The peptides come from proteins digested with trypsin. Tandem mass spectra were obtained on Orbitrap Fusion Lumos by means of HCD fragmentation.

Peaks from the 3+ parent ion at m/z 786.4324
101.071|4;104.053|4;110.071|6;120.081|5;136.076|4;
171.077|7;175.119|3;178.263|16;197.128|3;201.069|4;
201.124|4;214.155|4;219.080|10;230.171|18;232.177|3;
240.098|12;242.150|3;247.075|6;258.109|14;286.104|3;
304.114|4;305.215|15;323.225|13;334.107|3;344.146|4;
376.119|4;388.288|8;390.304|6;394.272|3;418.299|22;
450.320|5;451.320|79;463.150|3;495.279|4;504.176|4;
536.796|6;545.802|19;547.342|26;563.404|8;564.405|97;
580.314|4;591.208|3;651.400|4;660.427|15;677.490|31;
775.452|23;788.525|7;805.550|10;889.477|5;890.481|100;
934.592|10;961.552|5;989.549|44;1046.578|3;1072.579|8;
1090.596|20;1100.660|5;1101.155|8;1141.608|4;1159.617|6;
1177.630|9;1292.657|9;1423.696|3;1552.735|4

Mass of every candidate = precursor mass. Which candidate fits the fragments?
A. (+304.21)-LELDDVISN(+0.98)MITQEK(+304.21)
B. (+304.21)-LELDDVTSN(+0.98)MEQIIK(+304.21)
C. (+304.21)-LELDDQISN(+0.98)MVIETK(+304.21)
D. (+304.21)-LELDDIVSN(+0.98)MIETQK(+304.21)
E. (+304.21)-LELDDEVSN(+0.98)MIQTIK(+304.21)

Selected: B, (+304.21)-LELDDVTSN(+0.98)MEQIIK(+304.21).

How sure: almost certain, 98%
Labelled peaks: 101.071 (imm Q), 104.053 (imm M), 201.124 (internal VT), 214.155 (internal QI-CO), 219.080 (internal N(+0.98)M-CO), 240.098 (internal EQ-H2O), 242.150 (internal QI), 247.075 (internal N(+0.98)M), 258.109 (internal EQ), 286.104 (internal TSN(+0.98)-H2O), 304.114 (internal TSN(+0.98)), 305.215 (cleaved tag), 334.107 (internal SN(+0.98)M), 344.146 (internal LDD), 376.119 (internal N(+0.98)ME), 390.304 (a1), 418.299 (b1), 451.320 (y1), 463.150 (internal SN(+0.98)ME), 504.176 (internal N(+0.98)MEQ), 547.342 (b2), 564.405 (y2), 660.427 (b3), 677.490 (y3), 775.452 (b4), 788.525 (y4-NH3), 805.550 (y4), 890.481 (b5), 934.592 (y5), 961.552 (a6), 989.549 (b6), 1072.579 (b7-H2O), 1090.596 (b7), 1159.617 (b8-H2O), 1177.630 (b8), 1292.657 (b9), 1423.696 (b10), 1552.735 (b11)